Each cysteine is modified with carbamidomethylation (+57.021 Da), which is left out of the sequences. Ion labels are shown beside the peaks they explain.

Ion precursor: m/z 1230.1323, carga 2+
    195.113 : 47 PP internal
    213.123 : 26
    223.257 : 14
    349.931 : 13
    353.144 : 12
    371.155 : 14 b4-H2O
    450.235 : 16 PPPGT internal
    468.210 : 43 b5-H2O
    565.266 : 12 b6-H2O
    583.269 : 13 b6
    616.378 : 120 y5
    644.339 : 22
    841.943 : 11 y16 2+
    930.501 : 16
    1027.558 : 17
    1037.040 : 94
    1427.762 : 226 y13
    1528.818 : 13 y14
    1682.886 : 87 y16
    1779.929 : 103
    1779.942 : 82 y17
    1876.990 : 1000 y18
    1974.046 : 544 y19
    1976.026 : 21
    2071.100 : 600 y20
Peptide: ETGTPPPPPGTPGPFNLADTNLLR 90%
Modified residues: none | Calculated mass: 2458.2492 Da | Share of listed intensity explained: 89% | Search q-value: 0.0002 | Protein match: Putative methyltransferase type 11 (NVIE_027650, A0A060HUD7) | Species: Nitrososphaera viennensis

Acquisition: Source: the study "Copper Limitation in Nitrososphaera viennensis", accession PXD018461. Species sampled: Nitrososphaera viennensis EN76. Experimental condition: strain: EN76; material: cells; treatment: copper limitation (TETA chelator); time: 13 days; extract: TRIzol protein extract. Proteins were proteolysed with trypsin. The mass spectrometer was Q Exactive Plus. Multiply charged fragments may be listed at their singly charged m/z, since the data were charge-deconvoluted.